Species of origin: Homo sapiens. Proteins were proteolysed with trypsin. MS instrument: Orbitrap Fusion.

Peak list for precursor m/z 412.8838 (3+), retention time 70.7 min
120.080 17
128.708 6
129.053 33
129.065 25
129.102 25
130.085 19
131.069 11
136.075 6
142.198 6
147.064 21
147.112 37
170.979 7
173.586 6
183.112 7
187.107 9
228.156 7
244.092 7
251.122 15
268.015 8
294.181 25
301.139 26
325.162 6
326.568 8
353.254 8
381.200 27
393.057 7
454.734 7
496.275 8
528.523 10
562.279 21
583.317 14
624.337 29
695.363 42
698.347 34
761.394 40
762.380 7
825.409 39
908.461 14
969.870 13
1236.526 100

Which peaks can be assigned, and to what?
y1 +K	147.112
y4 +YSV	496.275
y5 +Q	624.337
y6 +H	761.394
y6++	381.200
y7 +F	908.461
y7++	454.734
y9++ +NT	562.279
y1-H2O	129.102
y1-NH3	130.085
imm. F	120.080
imm. Y	136.075

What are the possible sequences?
INTFHQYSVK
Conf.: confident

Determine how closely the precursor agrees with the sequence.
The mass error is -0.2 ppm, as the calculated m/z is 412.8839.

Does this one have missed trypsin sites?
None were missed.

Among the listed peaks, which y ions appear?
y1, y4, y5, y6, y7 and y9.